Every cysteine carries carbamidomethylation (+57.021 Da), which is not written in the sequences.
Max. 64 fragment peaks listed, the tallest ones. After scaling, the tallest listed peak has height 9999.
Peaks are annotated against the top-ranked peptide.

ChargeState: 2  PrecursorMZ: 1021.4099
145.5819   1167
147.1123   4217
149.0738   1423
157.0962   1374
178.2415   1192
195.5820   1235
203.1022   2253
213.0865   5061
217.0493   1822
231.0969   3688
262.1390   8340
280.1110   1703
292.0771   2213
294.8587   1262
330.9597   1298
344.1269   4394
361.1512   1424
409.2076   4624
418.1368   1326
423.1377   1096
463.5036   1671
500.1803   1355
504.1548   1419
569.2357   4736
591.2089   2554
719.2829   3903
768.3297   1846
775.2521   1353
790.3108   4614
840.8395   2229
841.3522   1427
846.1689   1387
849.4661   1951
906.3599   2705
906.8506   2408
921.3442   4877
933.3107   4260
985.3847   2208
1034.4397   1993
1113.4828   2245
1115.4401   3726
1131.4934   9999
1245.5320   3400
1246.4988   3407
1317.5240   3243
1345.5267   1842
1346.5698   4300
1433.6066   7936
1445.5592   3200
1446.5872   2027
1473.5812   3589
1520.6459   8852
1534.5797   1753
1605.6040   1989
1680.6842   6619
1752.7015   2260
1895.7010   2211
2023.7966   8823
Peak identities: none
ID: none found

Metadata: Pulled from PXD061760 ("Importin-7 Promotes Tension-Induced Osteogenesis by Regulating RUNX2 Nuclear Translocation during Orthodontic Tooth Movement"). Origin (species): Rattus norvegicus. The sample: material: bone marrow mesenchymal stem cells (lysate); pull-down: IgG control; extract: immunoprecipitate. Enzyme: trypsin. Mass spectrometer: Q Exactive. Fragments with a clear isotope pattern were recalculated as singly charged ions.